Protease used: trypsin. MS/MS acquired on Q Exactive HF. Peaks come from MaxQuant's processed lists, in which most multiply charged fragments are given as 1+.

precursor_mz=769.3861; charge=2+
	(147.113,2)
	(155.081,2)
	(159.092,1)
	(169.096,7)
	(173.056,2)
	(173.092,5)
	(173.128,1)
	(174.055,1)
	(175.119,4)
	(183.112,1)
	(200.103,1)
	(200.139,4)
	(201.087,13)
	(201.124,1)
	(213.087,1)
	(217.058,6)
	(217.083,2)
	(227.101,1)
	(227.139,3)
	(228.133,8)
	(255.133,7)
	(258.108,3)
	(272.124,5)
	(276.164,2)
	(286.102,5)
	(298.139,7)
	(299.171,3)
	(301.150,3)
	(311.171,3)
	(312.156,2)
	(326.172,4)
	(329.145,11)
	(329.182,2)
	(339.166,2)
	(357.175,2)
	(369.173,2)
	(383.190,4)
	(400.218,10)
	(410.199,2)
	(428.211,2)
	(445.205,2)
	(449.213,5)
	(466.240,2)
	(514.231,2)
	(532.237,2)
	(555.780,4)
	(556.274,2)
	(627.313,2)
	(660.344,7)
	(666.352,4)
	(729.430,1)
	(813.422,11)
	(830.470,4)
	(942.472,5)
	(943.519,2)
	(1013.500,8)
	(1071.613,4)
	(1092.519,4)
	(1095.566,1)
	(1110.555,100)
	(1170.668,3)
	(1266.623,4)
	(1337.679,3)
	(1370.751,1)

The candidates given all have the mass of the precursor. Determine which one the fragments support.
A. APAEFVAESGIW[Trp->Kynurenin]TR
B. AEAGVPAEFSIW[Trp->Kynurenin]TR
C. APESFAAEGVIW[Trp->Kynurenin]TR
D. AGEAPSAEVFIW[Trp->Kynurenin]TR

Candidate B, AEAGVPAEFSIW[Trp->Kynurenin]TR. b and y ions matched: 5 for A, 14 for B, 6 for C and 5 for D.

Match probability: 0.90
What each peak is: 175.119 -> y1; 276.164 -> y2; 466.240 -> y3; 666.352 -> y5; 813.422 -> y6; 942.472 -> y7; 1013.500 -> y8; 1110.555 -> y9; 555.780 -> y9 2+; 1337.679 -> y12; 201.087 -> b2; 272.124 -> b3; 329.145 -> b4; 428.211 -> b5; 449.213 -> y3-NH3; 660.344 -> y12-H2O 2+; 410.199 -> b5-H2O; 173.092 -> a2; 301.150 -> a4; 400.218 -> a5; 169.096 -> internal PA; 173.128 -> internal SI-CO; 183.112 -> internal SI-H2O; 201.124 -> internal SI; 228.133 -> internal AGV; 258.108 -> internal EAG; 298.139 -> internal PAE; 357.175 -> internal EAGV; 445.205 -> internal PAEF; 532.237 -> internal PAEFS; 159.092 -> imm. W